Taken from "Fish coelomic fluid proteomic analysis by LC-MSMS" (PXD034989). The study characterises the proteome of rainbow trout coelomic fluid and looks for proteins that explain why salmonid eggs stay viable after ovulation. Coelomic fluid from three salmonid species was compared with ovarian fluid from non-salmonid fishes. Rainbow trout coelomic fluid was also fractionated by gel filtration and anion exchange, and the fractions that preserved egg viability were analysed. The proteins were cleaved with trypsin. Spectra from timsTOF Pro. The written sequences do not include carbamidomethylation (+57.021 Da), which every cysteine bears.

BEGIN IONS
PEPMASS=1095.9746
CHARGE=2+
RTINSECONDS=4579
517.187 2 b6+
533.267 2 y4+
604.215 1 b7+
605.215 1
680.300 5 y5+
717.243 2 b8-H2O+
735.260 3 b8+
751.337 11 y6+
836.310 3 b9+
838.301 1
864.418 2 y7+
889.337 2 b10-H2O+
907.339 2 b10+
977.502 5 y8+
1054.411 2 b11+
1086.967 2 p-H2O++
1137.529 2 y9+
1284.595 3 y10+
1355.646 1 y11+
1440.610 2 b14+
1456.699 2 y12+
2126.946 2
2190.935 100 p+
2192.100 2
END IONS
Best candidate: GADSDASMTAFCLIAM[Oxidation]QETR - 99%
Mods: oxidation on M16; Formula: C88H143N25O34S3; Theoretical neutral mass: 2189.9391 Da; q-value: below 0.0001; Precursor neutral mass: 2189.935 Da